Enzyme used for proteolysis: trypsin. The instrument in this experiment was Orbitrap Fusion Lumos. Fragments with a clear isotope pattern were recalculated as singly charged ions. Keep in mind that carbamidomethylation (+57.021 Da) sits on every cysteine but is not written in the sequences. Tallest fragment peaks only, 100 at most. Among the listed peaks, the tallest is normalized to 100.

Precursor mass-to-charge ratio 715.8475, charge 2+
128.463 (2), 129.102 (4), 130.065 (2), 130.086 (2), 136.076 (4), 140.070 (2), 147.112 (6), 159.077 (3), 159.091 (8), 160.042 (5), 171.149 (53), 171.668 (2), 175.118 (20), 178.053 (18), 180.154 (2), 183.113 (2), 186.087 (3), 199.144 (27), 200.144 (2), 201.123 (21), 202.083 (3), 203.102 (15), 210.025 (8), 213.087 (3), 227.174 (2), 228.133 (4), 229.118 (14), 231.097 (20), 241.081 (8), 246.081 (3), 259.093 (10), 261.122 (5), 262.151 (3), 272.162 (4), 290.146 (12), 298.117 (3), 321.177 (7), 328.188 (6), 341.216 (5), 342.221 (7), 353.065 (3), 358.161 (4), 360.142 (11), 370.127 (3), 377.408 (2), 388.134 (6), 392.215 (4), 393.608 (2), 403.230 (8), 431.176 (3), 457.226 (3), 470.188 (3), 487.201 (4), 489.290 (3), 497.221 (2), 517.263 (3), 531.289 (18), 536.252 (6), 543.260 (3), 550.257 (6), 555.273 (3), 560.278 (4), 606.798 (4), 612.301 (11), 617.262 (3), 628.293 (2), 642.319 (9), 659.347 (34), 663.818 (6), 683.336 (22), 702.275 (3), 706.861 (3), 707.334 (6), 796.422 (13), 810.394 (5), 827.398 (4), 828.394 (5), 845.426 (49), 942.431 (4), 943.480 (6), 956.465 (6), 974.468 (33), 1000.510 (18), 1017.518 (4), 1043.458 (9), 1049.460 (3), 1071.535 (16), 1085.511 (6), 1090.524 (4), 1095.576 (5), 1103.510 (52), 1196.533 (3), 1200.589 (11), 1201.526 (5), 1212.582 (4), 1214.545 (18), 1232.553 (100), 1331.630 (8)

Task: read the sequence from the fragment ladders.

Precursor at m/z 715.8475 and 2+, hence neutral mass 1429.680 Da.

For the y series, read from the C-terminus and start from water plus a proton (19.018):
y1 175.118: +156.100 = R
y2 290.146: +115.028 = D
y3 403.230: +113.084 = L/I
y4 531.289: +128.059 = Q
y5 659.347: +128.058 = Q
y6 845.426: +186.079 = W
y7 974.468: +129.042 = E
y8 1103.510: +129.042 = E
y9 1232.553: +129.043 = E
y10 1331.630: +99.077 = V
Going from the last y ion to the whole peptide (MH+): 99.06 = V

Reading from the N-terminal end, the b series starts at a proton (1.007):
b2 199.144: +198.137 = tentatively V + V
b3 328.188: +129.044 = E
b4 457.226: +129.038 = E

The spectrum is assigned to VVEEEWQQIDR, calculated mass 1429.684 Da. The steps do not tell L from I, so the letters chosen there are not shown by the ladders.

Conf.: confident
Fragment ions: [(159.091, "W immonium"), (171.149, "a2"), (175.118, "y1"), (199.144, "b2"), (201.123, "internal VE-CO"), (229.118, "internal VE"), (231.097, "internal EE-CO"), (241.081, "internal EE-H2O"), (259.093, "internal EE"), (290.146, "y2"), (328.188, "b3"), (358.161, "internal VEE"), (370.127, "internal EEE-H2O"), (388.134, "internal EEE"), (403.230, "y3"), (457.226, "b4"), (487.201, "internal VEEE"), (531.289, "y4"), (642.319, "y5-NH3"), (659.347, "y5"), (707.334, "precursor-NH3++"), (828.394, "y6-NH3"), (845.426, "y6"), (956.465, "y7-H2O"), (974.468, "y7"), (1103.510, "y8"), (1214.545, "y9-H2O"), (1232.553, "y9"), (1331.630, "y10")]